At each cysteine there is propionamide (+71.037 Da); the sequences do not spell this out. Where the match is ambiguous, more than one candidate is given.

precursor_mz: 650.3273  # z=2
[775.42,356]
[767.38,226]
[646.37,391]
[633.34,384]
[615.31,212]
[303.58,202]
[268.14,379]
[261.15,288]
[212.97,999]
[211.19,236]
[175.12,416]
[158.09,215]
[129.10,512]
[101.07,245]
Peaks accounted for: 101.07 imm. Q | 158.09 y1-NH3 | 175.12 y1 | 268.14 b2 | 646.37 y5 | 767.38 b6 | 775.42 y6
Shortlist: {"[Gln->pyro-Glu]-QRQEELCLAR": "almost certain"}
Modified residues: cyclisation to pyroglutamate on the N-terminus; Formula: C53H90N18O18S; Calculated monoisotopic mass: 1298.6401 Da; Mass error: -0.1 ppm; Share of listed intensity explained: 44%; Bond coverage: 5 of 9; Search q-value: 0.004; Source protein: Retinol-binding protein 4 (RBP4, P18902); Position in protein: 154-163; Taxon: Bos taurus; Stretches of unproven order: Q1-R2, Q3-E4, C7-A9

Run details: The sample was taken from Bos taurus. Kidney cortex and medulla powder was lysed, separated by SDS-PAGE, and each lane cut into 10 slices for in-gel trypsin digestion. Peptides were run on EASY-nLC 1200 C18 nanoLC with a Q Exactive HF Orbitrap; slice data merged per animal. Recorded for this sample: strain: German Holstein; material: kidney cortex and medulla; medium: total mixed ration, 15% crude protein. Proteins were cut into peptides with trypsin. The instrument was Q Exactive HF.